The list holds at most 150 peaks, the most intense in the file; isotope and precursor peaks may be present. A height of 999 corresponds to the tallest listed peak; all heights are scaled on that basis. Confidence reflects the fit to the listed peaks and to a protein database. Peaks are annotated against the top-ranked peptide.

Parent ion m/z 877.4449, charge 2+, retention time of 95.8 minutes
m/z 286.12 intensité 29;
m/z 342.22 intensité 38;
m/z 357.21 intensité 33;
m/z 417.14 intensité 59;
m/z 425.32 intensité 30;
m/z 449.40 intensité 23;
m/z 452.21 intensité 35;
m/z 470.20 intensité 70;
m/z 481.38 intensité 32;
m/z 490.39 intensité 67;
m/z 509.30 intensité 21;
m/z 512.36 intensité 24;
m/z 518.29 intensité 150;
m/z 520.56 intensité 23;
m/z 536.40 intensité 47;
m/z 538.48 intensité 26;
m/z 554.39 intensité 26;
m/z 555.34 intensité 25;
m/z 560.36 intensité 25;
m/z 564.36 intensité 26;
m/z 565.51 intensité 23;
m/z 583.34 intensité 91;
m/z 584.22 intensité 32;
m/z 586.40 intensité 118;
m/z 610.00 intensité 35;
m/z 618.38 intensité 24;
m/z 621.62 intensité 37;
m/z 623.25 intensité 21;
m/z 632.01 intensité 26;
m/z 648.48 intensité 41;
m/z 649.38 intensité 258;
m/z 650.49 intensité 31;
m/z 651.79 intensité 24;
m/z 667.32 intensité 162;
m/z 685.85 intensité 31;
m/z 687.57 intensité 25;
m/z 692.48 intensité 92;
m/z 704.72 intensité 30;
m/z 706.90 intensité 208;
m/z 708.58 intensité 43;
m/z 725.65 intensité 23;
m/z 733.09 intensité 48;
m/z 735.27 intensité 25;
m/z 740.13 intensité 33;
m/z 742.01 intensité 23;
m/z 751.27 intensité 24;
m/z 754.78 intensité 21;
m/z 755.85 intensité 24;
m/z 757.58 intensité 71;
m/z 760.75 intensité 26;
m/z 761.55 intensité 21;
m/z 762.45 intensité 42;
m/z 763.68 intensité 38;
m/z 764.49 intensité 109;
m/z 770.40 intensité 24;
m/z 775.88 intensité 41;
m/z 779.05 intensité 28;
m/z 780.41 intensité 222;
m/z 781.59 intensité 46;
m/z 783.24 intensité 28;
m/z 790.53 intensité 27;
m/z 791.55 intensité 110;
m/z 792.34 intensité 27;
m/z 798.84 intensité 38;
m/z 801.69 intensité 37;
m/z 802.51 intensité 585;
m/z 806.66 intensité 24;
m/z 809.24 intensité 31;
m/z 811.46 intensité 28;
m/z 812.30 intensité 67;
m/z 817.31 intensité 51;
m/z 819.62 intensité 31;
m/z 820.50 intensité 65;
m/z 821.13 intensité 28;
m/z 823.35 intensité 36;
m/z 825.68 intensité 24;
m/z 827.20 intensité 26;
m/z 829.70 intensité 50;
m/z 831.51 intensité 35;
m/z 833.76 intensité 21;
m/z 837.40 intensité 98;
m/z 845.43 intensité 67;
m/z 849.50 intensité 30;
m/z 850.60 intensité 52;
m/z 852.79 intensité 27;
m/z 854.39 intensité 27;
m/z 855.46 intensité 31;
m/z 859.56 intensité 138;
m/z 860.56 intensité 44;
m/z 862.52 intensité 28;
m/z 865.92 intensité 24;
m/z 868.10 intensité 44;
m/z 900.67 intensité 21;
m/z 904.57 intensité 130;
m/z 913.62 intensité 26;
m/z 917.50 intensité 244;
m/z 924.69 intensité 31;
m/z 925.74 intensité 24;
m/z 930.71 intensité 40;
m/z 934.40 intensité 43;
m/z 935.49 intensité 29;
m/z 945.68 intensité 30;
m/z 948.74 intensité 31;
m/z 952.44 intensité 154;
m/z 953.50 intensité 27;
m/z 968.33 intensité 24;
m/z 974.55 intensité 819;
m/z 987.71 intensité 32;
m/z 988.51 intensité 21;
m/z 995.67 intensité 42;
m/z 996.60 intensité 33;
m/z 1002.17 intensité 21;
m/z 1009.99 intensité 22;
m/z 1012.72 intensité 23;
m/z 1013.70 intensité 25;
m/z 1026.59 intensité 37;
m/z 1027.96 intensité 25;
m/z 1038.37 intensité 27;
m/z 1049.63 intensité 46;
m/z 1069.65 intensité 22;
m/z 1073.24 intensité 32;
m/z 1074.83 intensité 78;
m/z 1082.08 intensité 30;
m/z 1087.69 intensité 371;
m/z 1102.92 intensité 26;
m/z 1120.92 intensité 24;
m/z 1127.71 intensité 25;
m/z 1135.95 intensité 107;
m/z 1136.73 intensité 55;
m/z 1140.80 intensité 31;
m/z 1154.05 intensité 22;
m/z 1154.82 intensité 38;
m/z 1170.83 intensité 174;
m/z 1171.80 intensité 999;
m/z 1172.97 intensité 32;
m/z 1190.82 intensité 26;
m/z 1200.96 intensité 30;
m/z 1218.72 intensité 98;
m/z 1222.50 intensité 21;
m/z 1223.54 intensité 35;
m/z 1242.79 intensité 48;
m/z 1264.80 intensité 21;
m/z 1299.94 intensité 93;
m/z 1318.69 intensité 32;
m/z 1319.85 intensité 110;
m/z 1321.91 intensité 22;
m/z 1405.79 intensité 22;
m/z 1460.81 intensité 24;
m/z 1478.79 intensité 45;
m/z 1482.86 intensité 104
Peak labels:
490.39 y(4)
518.29 b(4)-H2O
536.40 b(4)
618.38 y(5)
649.38 b(5)-H2O
650.49 b(5)-H2O isotope
667.32 b(5)
762.45 b(6)-H2O
780.41 b(6)
781.59 b(6) isotope
802.51 y(7)
837.40 b(7)
917.50 y(8)
952.44 b(8)
953.50 b(8) isotope
974.55 y(9)
1049.63 b(9)
1069.65 y(10)-H2O
1087.69 y(10)
1218.72 y(11)
1319.85 y(12)
1460.81 b(13)-H2O
1478.79 b(13)
1482.86 y(13)
Candidates, best first: {"(cam)-ITYTMIGDPSQTITR": "fair, 70%"}

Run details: Species sampled: Staphylococcus aureus subsp. aureus str. Newman. Proteins were proteolysed with trypsin. The spectra were recorded with CID fragmentation. Fragment tolerance: 0.5 m/z.